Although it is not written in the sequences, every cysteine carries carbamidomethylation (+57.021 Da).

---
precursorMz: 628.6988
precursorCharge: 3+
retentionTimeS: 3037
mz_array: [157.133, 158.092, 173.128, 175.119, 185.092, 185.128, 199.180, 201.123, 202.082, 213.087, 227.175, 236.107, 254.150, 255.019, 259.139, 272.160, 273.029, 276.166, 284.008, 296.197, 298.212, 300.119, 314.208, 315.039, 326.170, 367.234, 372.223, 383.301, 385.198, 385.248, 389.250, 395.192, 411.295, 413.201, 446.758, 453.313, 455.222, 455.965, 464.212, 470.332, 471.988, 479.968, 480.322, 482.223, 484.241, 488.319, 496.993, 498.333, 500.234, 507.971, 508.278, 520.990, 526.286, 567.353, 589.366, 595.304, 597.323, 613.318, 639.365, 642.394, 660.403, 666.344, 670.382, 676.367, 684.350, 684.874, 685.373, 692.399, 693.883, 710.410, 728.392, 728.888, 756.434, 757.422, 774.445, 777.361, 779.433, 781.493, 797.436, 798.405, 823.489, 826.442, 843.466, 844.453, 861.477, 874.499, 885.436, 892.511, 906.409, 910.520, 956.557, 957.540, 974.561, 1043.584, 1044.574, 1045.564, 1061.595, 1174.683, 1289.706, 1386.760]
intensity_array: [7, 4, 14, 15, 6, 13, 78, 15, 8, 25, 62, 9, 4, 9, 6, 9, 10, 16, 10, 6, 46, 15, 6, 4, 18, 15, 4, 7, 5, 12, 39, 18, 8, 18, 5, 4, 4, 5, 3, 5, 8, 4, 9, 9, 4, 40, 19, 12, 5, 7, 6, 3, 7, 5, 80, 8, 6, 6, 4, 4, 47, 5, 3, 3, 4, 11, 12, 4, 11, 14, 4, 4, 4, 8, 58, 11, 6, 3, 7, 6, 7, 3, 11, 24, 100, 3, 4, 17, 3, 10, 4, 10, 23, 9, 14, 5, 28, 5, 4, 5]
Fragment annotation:
- y1, 175.12
- y2, 276.17
- y3, 389.25
- y4, 488.32
- y5, 589.37
- y6, 660.40
- y7, 774.45
- y8, 861.48
- y9, 974.56
- y10, 1061.60
- y11, 1174.68
- y12, 1289.71
- y13, 1386.76
- y13(2+), 693.88
- b2, 227.18
- b3, 298.21
- b4, 411.30
- b7, 710.41
- b8, 823.49
- b9, 910.52
- y1-NH3, 158.09
- y2-NH3, 259.14
- y3-NH3, 372.22
- y6-H2O, 642.39
- y7-H2O, 756.43
- y7-NH3, 757.42
- y8-H2O, 843.47
- y8-NH3, 844.45
- y9-H2O, 956.56
- y9-NH3, 957.54
- y10-H2O, 1043.58
- y10-NH3, 1044.57
- y13-H2O(2+), 684.87
- y13-NH3(2+), 685.37
- y14-H2O(2+), 728.39
- y14-NH3(2+), 728.89
- b5-H2O, 480.32
- b7-H2O, 692.40
- b9-H2O, 892.51
- a2, 199.18
- a4, 383.30
- int LA-CO, 157.13
- int LS-CO, 173.13
- int SP, 185.09
- int LA, 185.13
- int LS, 201.12
- int SN, 202.08
- int PD, 213.09
- int ALS-H2O, 254.15
- int ALS, 272.16
- int LSL-H2O, 296.20
- int SPD, 300.12
- int LSL, 314.21
- int PDL, 326.17
- int LSPD, 413.20
- int PDLSL, 526.29
- int PDLSLS, 613.32
Peptide call: LLALSPDLSLSNATVLTR
Probability correct: 0.99
Other candidates: none
Intensity explained: 79% | Protein match: Fanconi anemia group E protein (FANCE, Q9HB96) | Protein positions: 348-365 | Taxon: Homo sapiens | Measured neutral mass: 1883.075 Da

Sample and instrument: The specimen is from Homo sapiens. Precursors were fragmented using HCD.